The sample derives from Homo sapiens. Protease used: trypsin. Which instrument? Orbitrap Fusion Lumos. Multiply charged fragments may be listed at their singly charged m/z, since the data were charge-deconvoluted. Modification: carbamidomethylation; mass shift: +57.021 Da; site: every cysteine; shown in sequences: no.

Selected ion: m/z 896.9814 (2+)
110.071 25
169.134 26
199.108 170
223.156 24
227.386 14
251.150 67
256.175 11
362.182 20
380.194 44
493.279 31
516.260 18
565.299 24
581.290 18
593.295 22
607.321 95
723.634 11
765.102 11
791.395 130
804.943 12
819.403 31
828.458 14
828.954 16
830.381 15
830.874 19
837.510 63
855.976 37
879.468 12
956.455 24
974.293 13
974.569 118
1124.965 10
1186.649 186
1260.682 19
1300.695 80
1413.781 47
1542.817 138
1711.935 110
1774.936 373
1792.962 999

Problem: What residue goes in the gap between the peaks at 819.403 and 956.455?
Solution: The residue mass of histidine (H) is 137.059, which matches the gap of 137.052.

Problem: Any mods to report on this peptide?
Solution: Yes, the peptide bears a heavy SILAC label on R15.

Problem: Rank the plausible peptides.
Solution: HLEINPDHPIVETLR[+10.0083] (confidence 99%)

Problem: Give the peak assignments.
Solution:
* 110.07 = immonium H
* 223.16 = a2
* 251.15 = b2
* 362.18 = b3-H2O
* 380.19 = b3
* 493.28 = b4
* 607.32 = b5
* 819.40 = b7
* 828.46 = y14++
* 828.95 = y14++ M+1
* 837.51 = y7
* 956.46 = b8
* 974.57 = y8
* 1186.65 = y10
* 1300.70 = y11
* 1413.78 = y12
* 1542.82 = y13
* 1792.96 = prec